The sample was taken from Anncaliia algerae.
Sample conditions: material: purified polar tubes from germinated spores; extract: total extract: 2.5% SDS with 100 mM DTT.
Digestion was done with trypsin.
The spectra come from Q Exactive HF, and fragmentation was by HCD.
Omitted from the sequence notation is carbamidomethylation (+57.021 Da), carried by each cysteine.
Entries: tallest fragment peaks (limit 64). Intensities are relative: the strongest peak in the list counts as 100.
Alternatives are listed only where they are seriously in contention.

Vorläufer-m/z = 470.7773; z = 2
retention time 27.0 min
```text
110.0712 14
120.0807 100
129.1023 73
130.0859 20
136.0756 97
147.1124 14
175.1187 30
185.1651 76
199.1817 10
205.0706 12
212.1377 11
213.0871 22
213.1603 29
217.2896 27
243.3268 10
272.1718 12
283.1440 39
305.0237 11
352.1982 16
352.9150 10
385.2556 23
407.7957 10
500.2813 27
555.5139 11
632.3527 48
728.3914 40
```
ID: LVIDDLPR (99%)
Monoisotopic mass: 939.5389 Da
Intensity explained: 30%
Bonds covered: 5 of 7
From protein: RRM domain-containing protein (H312_00357, A0A059F5Q2)
Order taken from the database: L1-V2, I3-D4
Peak assignments:
mz,ion
185.1651,a_2
728.3914,y_6
175.1187,y_1
213.1603,b_2
500.2813,y_4
385.2556,y_3
272.1718,y_2